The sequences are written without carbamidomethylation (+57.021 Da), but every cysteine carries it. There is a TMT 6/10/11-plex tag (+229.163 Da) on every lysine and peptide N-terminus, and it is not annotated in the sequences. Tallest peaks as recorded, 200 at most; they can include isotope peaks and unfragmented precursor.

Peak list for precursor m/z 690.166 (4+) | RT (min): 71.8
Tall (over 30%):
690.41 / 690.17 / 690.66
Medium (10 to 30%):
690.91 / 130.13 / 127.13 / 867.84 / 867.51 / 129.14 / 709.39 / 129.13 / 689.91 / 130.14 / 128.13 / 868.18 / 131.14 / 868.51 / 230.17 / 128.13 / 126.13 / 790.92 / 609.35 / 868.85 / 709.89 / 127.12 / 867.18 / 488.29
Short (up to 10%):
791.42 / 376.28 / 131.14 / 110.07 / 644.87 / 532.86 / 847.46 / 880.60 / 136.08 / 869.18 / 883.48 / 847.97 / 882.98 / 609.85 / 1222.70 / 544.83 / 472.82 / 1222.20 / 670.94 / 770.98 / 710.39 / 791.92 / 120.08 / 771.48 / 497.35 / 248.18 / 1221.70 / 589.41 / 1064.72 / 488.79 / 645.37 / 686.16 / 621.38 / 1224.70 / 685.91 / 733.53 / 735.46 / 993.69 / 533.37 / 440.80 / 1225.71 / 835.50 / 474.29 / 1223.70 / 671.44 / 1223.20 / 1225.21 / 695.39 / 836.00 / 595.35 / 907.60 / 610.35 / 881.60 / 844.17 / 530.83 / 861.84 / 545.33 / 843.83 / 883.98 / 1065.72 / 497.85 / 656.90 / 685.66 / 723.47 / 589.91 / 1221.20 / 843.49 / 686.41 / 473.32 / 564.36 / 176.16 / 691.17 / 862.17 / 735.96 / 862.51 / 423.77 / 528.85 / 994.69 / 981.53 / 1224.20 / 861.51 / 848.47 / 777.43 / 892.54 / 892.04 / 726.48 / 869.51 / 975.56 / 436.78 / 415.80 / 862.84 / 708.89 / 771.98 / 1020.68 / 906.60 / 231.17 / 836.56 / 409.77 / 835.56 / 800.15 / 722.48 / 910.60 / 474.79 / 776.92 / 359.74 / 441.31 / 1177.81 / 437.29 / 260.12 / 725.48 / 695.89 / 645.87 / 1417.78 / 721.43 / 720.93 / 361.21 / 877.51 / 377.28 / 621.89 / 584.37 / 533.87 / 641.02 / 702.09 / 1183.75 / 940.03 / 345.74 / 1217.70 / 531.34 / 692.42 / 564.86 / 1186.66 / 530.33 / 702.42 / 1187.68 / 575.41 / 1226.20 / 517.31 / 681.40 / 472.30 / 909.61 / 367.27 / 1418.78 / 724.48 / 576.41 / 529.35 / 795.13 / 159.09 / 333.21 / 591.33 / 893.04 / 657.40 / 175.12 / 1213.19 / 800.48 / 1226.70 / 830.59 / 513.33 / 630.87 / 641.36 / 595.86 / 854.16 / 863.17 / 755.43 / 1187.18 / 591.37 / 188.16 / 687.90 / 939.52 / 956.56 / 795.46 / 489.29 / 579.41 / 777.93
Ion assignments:
376.28 y1 +K
733.53 y2 +K
367.27 y2 2+
880.60 y3 +F
440.80 y3 2+
993.69 y4 +I
497.35 y4 2+
1064.72 y5 +A
532.86 y5 2+
1177.81 y6 +L
589.41 y6 2+
670.94 y7 2+ +Y
735.46 y8 2+ +E
770.98 y9 2+ +A
835.50 y10 2+ +E
892.04 y11 2+ +L
956.56 y12 2+ +E
361.21 b1 +M
359.74 b2 2+ +K
423.77 b3 2+ +Q
975.56 b4 +E
488.29 b4 2+
544.83 b5 2+ +L
1217.70 b6 +E
609.35 b6 2+
644.87 b7 2+ +A
1417.78 b8 +E
709.39 b8 2+
790.92 b9 2+ +Y
847.46 b10 2+ +L
882.98 b11 2+ +A
939.52 b12 2+ +I
333.21 a1
685.66 p-H2O 4+
685.91 p-NH3 4+
690.17 p 4+
120.08 immonium F
136.08 immonium Y
230.17 intact tag
126.13 reporter
127.12 reporter
127.13 reporter
128.13 reporter
128.13 reporter
129.13 reporter
129.14 reporter
130.13 reporter
130.14 reporter
131.14 reporter
131.14 reporter
231.17 intact tag M+1
377.28 y1 M+1
441.31 y3 2+ M+1
488.79 b4 2+ M+1
489.29 b4 2+ M+2
497.85 y4 2+ M+1
533.37 y5 2+ M+1
533.87 y5 2+ M+2
545.33 b5 2+ M+1
589.91 y6 2+ M+1
609.85 b6 2+ M+1
610.35 b6 2+ M+2
645.37 b7 2+ M+1
645.87 b7 2+ M+2
671.44 y7 2+ M+1
686.16 p-NH3 4+ M+1
686.41 p-NH3 4+ M+2
690.41 p 4+ M+1
690.66 p 4+ M+2
690.91 p 4+ M+3
709.89 b8 2+ M+1
710.39 b8 2+ M+2
735.96 y8 2+ M+1
771.48 y9 2+ M+1
771.98 y9 2+ M+2
791.42 b9 2+ M+1
791.92 b9 2+ M+2
836.00 y10 2+ M+1
847.97 b10 2+ M+1
848.47 b10 2+ M+2
881.60 y3 M+1
883.48 b11 2+ M+1
883.98 b11 2+ M+2
892.54 y11 2+ M+1
893.04 y11 2+ M+2
940.03 b12 2+ M+1
994.69 y4 M+1
1065.72 y5 M+1
1418.78 b8 M+1
Suggested sequence: MKQELEAEYLAIFKK
Assignment confidence: near certain
Modifications: only the fixed ones | Matched intensity: 71% | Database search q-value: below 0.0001 | Observed mass: 2756.635 Da | Order taken from the database: none

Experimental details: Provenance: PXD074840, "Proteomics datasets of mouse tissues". The analysed material came from Mus musculus. Experimental condition: strain: C57BL/6N; sex: male and female mixed in TMT set. Proteolysis: trypsin. Instrument = Orbitrap Exploris 240; fragmentation = HCD.